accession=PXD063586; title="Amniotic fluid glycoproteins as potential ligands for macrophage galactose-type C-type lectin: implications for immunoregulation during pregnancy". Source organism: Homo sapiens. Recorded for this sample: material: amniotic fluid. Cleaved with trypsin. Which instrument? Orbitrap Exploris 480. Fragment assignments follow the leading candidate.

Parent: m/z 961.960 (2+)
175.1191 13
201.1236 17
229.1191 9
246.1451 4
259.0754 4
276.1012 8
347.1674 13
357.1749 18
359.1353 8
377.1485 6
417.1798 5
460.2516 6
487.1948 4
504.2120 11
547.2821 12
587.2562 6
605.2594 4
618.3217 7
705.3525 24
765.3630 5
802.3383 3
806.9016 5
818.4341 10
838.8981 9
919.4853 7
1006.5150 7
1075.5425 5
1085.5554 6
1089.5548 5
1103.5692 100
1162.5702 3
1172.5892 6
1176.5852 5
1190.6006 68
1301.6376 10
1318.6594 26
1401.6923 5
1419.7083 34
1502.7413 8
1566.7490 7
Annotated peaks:
175.12,y1 +R
347.17,y3 +GD
460.25,y4 +L
547.28,y5 +S
618.32,y6 +A
705.35,y7 +S
818.43,y8 +L
1089.55,y11 +PSS
1190.60,y12 +T
1318.66,y13 +Q
1419.71,y14 +T
1566.75,y15 +M[Oxidation]
229.12,b2 +DI
357.17,b3 +Q
504.21,b4 +M[Oxidation]
605.26,b5 +T
1172.59,y12-H2O
1301.64,y13-NH3
1401.69,y14-H2O
1502.74,y15-CH4SO
838.90,y16-H2O++
201.12,a2
276.10,internal QM[Oxidation]
359.14,internal QM[Oxidation]T-H2O
377.15,internal QM[Oxidation]T
Peptide: DIQM[Oxidation]TQTPSSLSASLGDR
Probability: 0.99
Formula: C77H131N23O32S
Intensity explained: 67%
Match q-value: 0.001
Observed mass: 1921.905 Da
Stretches of unproven order: D1-I2, P8-S10, G16-D17